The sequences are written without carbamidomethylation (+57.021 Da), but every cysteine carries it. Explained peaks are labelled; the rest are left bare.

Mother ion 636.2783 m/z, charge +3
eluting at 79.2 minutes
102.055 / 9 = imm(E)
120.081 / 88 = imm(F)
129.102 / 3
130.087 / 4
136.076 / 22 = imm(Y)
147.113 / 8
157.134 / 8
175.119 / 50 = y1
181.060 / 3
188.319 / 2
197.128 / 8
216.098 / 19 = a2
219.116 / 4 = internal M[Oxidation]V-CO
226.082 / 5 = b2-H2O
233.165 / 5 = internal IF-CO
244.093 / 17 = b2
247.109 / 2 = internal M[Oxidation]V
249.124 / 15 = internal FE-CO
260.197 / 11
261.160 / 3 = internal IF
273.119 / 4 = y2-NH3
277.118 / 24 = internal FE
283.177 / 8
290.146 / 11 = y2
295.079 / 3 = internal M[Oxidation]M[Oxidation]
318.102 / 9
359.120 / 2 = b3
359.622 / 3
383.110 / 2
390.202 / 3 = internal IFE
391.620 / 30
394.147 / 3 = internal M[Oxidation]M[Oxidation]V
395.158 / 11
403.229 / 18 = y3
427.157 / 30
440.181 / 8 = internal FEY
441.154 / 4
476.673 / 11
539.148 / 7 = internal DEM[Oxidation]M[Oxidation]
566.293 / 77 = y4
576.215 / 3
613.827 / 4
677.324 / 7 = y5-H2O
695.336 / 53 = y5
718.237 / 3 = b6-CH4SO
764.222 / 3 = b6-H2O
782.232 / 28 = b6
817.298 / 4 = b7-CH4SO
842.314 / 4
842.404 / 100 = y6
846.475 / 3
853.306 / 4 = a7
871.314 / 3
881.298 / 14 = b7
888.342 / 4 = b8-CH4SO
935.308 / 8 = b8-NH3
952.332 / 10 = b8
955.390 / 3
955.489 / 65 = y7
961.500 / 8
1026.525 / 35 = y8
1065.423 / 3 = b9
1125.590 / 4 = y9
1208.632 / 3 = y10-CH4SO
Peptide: NEDEM[Oxidation]M[Oxidation]VAIFEYIDR
Estimated confidence: 99%
PTMs: oxidation on M5 and oxidation on M6; Formula: C81H123N19O30S2; Cleavages seen: 11 of 14; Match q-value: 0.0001; Source protein: 5'-3' exoribonuclease 2 (Xrn2, Q9DBR1); Position in protein: 73-87; Species: Mus musculus

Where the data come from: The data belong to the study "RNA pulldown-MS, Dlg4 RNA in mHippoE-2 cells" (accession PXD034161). The sample is from Mus musculus. The sample: strain: mHippoE-2; material: hippocampal cell line lysate; extract: RNA pulldown, streptavidin-agarose, biotin elution. The digestion used trypsin. Recorded on Q Exactive HF.